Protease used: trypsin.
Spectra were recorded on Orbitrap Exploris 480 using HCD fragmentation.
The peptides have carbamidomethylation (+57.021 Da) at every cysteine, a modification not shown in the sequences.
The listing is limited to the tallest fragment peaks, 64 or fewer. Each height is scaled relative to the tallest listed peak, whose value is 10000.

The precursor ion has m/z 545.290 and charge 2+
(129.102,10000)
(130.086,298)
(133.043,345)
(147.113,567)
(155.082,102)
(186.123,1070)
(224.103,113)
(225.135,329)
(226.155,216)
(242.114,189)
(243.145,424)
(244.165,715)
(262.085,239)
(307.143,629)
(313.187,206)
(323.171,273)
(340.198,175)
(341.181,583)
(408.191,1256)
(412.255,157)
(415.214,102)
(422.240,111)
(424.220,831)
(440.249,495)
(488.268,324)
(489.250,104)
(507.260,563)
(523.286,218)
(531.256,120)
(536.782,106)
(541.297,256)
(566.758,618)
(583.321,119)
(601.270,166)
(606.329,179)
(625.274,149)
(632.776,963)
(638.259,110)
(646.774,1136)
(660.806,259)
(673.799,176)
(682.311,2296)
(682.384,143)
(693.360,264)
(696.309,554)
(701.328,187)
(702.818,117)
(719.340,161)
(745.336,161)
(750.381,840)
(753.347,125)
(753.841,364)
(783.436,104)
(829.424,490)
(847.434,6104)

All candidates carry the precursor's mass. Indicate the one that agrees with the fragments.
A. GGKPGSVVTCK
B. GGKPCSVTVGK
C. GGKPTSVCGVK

A. Matched b and y ion counts: 15 for A, 7 for B and 7 for C.

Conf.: 99%
Identified fragments: 129.10 = y(1)-H2O, 130.09 = y(1)-NH3, 133.04 = immonium C(cam), 147.11 = y(1), 224.10 = int(PGS-H2O), 225.14 = b(3)-H2O, 242.11 = int(PGS), 243.15 = b(3), 307.14 = y(2), 323.17 = b(4)-NH3, 340.20 = b(4), 341.18 = int(PGSV), 408.19 = y(3), 415.21 = y(8)-H2O 2+, 424.22 = y(8) 2+, 440.25 = int(PGSVV), 488.27 = y(9) 2+, 489.25 = y(4)-H2O, 507.26 = y(4), 536.78 = prec-NH3 2+, 541.30 = int(PGSVVT), 583.32 = b(7), 606.33 = y(5), 682.38 = b(8), 693.36 = y(6), 750.38 = y(7), 783.44 = b(9), 829.42 = y(8)-H2O, 847.43 = y(8)